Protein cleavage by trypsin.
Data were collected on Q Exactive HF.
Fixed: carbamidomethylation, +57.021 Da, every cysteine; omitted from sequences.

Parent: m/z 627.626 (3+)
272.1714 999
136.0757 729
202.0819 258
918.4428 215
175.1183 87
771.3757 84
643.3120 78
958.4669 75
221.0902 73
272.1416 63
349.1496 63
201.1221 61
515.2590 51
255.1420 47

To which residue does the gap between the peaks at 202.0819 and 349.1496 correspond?
Observed difference: 147.0677. Matching residue: phenylalanine (F). Residue mass: 147.0684.

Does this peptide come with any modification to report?
No, nothing to report.

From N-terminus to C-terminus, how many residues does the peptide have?
16 amino acid residues.

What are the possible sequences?
SNFAFNNPAFQQQDPR
Confidence in the match: 99%

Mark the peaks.
m/z 175.12: y1
m/z 272.17: y2
m/z 515.26: y4
m/z 643.31: y5
m/z 771.38: y6
m/z 918.44: y7
m/z 202.08: b2
m/z 349.15: b3
m/z 255.14: y2-NH3

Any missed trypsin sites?
Count: 0.

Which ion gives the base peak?
The ion at m/z 272.1714 is y2, corresponding to the last 2 residues (PR), charge 1+.